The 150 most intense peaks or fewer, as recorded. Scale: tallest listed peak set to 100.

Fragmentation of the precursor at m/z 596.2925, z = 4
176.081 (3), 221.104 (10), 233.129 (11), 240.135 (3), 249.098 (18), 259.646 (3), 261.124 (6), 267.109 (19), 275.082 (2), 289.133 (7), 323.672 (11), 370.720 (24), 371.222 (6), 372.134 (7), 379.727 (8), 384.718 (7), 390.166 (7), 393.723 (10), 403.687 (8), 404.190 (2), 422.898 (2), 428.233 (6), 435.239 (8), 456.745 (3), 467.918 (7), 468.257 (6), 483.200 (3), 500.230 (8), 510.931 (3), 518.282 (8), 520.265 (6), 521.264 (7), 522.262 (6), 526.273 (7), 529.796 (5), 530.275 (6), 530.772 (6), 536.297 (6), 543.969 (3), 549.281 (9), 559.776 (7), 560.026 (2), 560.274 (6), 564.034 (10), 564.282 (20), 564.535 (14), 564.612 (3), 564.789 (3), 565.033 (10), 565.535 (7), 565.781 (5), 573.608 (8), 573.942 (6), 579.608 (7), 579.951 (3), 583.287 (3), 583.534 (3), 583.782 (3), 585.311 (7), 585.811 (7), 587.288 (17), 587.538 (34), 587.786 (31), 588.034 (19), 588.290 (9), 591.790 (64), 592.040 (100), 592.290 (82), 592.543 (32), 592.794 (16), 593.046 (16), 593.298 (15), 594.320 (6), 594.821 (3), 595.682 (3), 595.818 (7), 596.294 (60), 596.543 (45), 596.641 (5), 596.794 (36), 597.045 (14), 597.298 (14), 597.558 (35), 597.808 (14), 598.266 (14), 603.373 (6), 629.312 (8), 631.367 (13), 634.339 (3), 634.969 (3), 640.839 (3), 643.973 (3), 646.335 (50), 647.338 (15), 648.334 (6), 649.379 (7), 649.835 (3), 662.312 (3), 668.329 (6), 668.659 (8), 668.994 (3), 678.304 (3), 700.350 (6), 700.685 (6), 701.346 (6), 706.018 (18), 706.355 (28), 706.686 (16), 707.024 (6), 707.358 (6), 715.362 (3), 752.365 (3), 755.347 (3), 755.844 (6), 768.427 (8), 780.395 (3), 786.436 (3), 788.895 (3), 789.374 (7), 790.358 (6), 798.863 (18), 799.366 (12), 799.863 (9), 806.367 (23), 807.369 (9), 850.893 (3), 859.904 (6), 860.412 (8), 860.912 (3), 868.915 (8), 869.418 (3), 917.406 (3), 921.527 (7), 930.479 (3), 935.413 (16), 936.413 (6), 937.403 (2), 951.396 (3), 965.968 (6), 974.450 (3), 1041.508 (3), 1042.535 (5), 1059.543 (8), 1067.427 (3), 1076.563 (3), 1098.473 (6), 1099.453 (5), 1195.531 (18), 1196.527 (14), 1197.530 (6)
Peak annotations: y3 (435.239), y4 (549.281), y5 (646.335), y5^2 (323.672), y6 (806.367), y6^2 (403.687), y7 (935.413), y8 (1098.473), y9 (1195.531), y9^2 (598.266), y10^2 (662.312), y12^2 (755.347), y13^2 (798.863), y16^3 (668.329), y17^3 (706.018), y18^4 (564.034), b2 (267.109), b4 (536.297), b5 (649.379), b6 (786.436), b6^2 (393.723), b8 (930.479), b9 (1059.543), b9^2 (530.275), b10^2 (594.320), b13^2 (788.895), b13^3 (526.273), b14^2 (868.915), b14^3 (579.608), b16^2 (974.450), y5-NH3 (629.312), y7-H2O (917.406), y13-NH3^2 (790.358), b2-H2O (249.098), b4-H2O (518.282), b4-H2O^2 (259.646), b5-H2O (631.367), b6-H2O (768.427), b6-H2O^2 (384.718), b7-H2O^2 (428.233), b8-H2O^2 (456.745), b9-H2O (1041.508), b9-H2O^2 (521.264), b10-H2O^2 (585.311), b10-NH3^2 (585.811), b11-NH3^2 (634.339), b12-H2O^2 (715.362), b13-NH3^2 (780.395), b14-H2O^2 (859.904), b14-NH3^2 (860.412), b16-NH3^2 (965.968), parent-H2O^4 (591.790), parent-NH3^4 (592.040), parent^4 (596.294), PY-CO internal (233.129), PY internal (261.124), NC(cam) internal (275.082), C(cam)K internal (289.133), C(cam)PN internal (372.134), PYE internal (390.166), PNC(cam)K internal (500.230), y6^2 iso1 (404.190), b9^2 iso1 (530.772), y18^4 iso1 (564.282), y18^4 iso2 (564.535), y18^4 iso3 (564.789), parent-NH3^4 iso1 (592.290), parent-NH3^4 iso2 (592.543), parent-NH3^4 iso3 (592.794), b10^2 iso1 (594.821), parent^4 iso1 (596.543), parent^4 iso2 (596.794), parent^4 iso3 (597.045), y5 iso1 (647.338), y16^3 iso1 (668.659), y16^3 iso2 (668.994), y17^3 iso1 (706.355), y17^3 iso2 (706.686), y17^3 iso3 (707.024), y13^2 iso1 (799.366), y13^2 iso2 (799.863), y6 iso1 (807.369), b14-NH3^2 iso1 (860.912), b14^2 iso1 (869.418), y7 iso1 (936.413), y9 iso1 (1196.527), y9 iso2 (1197.530)
Interpretation: EHLRIHSGEKPYEC(cam)PNC(cam)KK
Chance of being right: 99%
Modifications: carbamidomethylation on C14 and carbamidomethylation on C17
Precursor mass error: +1.7 ppm
Matched intensity: 70%
Observed mass: 2381.141 Da

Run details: This sample is of Homo sapiens origin. Sample details: strain: U2OS; treatment: hydroxyurea; time: 24 h; extract: His10-SUMO-2 conjugate purification (denaturing). Protease for the digest: trypsin. Spectra were acquired by HCD fragmentation.